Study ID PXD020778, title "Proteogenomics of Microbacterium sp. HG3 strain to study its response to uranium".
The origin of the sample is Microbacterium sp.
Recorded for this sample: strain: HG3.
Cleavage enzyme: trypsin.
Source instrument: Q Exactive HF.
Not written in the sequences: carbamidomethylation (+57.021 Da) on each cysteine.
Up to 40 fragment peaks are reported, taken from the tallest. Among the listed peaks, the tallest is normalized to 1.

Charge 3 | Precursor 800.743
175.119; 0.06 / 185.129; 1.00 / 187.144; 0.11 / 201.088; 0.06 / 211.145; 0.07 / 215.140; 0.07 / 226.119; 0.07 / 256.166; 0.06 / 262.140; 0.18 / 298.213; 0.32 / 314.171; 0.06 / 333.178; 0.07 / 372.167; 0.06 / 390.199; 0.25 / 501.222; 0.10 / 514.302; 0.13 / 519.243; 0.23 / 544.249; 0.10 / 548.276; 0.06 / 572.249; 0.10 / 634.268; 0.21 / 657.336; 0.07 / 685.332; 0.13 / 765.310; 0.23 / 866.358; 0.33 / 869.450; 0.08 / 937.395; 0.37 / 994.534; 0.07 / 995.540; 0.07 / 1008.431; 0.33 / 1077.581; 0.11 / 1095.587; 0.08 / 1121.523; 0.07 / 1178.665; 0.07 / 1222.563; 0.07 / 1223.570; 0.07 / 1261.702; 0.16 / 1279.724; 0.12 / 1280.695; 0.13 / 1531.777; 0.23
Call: AILAEYAHPLVTLAATMDEGADK [very high, 99%]
Modified residues: none; Calculated monoisotopic mass: 2399.2043 Da; Intensity explained: 77%; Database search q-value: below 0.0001; Neutral mass: 2399.207 Da
Fragment assignments:
175.119; 0.06 [unknown] / 185.129; 1.00 [b2] / 187.144; 0.11 [int(TL-CO)] / 201.088; 0.06 [int(AE)] / 211.145; 0.07 [int(PL)] / 215.140; 0.07 [int(TL)] / 226.119; 0.07 [unknown] / 256.166; 0.06 [int(LAA)] / 262.140; 0.18 [y2] / 298.213; 0.32 [b3] / 314.171; 0.06 [int(LAE)] / 333.178; 0.07 [y3] / 372.167; 0.06 [int(YAH)] / 390.199; 0.25 [y4] / 501.222; 0.10 [unknown] / 514.302; 0.13 [unknown] / 519.243; 0.23 [y5] / 544.249; 0.10 [unknown] / 548.276; 0.06 [unknown] / 572.249; 0.10 [unknown] / 634.268; 0.21 [y6] / 657.336; 0.07 [unknown] / 685.332; 0.13 [unknown] / 765.310; 0.23 [y7] / 866.358; 0.33 [y8] / 869.450; 0.08 [b8] / 937.395; 0.37 [y9] / 994.534; 0.07 [unknown] / 995.540; 0.07 [unknown] / 1008.431; 0.33 [y10] / 1077.581; 0.11 [unknown] / 1095.587; 0.08 [unknown] / 1121.523; 0.07 [y11] / 1178.665; 0.07 [b11] / 1222.563; 0.07 [y12] / 1223.570; 0.07 [y12 isotope] / 1261.702; 0.16 [b12-H2O] / 1279.724; 0.12 [unknown] / 1280.695; 0.13 [unknown] / 1531.777; 0.23 [y15]